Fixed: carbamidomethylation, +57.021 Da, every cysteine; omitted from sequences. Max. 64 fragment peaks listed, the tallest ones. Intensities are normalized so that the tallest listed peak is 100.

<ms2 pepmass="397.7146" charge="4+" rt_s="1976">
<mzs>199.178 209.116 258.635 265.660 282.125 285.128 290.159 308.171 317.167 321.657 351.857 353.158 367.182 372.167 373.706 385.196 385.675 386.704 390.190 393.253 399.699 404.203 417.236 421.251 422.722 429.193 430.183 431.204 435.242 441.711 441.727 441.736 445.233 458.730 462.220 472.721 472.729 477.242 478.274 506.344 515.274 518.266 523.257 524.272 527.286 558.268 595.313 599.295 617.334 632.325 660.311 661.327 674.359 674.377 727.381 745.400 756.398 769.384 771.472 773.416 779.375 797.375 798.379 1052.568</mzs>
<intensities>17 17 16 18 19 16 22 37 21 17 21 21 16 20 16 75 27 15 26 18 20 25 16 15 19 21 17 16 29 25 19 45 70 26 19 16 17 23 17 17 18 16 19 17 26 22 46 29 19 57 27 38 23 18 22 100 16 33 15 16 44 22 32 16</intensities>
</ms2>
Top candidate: DGLIHGLHAGSHFVK - confident
PTMs: none; Elemental formula: C72H110N22O19; Backbone bonds with an ion: 8 of 14; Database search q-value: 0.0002; Protein: 3-ketoacyl-CoA thiolase (NEF87_001581, A0ABY6HP46); Organism: Candidatus Lokiarchaeum; Precursor neutral mass: 1586.829 Da; Order taken from the database: D1-I4, G6-L7, F13-K15
Annotated peaks: 265.660: y4++, 308.171: internal IHG, 353.158: internal HAGS, 372.167: internal SHF, 393.253: y3+, 441.736: y8++, 445.233: internal HGLH, 477.242: b10-H2O++, 518.266: b5-H2O+, 595.313: y11++, 617.334: y5+, 674.359: y6+, 727.381: y7-H2O+, 745.400: y7+, 1052.568: y10+

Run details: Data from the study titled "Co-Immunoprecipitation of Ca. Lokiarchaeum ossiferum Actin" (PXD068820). Species: Candidatus Lokiarchaeum ossiferum. Sample conditions: material: formaldehyde-crosslinked cell lysate; treatment: anti-Lokiactin antibody pull-down; extract: immunoprecipitation, on-bead digest. Proteins were subjected to digestion with trypsin. Tandem mass spectra were obtained on timsTOF HT.